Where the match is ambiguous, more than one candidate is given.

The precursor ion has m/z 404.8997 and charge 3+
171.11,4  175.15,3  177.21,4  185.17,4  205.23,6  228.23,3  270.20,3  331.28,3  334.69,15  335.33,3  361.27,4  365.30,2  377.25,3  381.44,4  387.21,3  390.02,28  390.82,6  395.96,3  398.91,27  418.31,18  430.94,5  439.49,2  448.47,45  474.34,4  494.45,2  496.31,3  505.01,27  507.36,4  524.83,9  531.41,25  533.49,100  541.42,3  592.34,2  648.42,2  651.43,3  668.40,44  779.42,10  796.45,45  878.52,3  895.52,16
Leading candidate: FGLVQH[Carbamidomethyl]LSVR
Probability correct: 0.65
Observed mass: 1211.677 Da
Identified fragments: y1+ 175.15; y3+ 361.27; y4+ 474.34; y5+ 668.40; y5++ 334.69; y6+ 796.45; y7+ 895.52; y7++ 448.47; y8++ 505.01; y9++ 533.49; b2+ 205.23; y6-NH3+ 779.42; y6-H2O++ 390.02; y7-NH3+ 878.52; a2+ 177.21

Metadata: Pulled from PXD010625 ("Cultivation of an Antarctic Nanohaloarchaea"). The sample: run type: fraction series; organism: Candidatus Nanohaloarchaeum antarcticus with Halorubrum lacusprofundi (enrichment co-culture); material: cells (whole cell protein extract); extract: SDS-PAGE gel slice, in-gel trypsin digest; fraction: gel slice below 52 kDa. Enzymatic digestion was performed using trypsin. Instrument of acquisition: Orbitrap Fusion Lumos. Fragment tolerance: 0.5 m/z.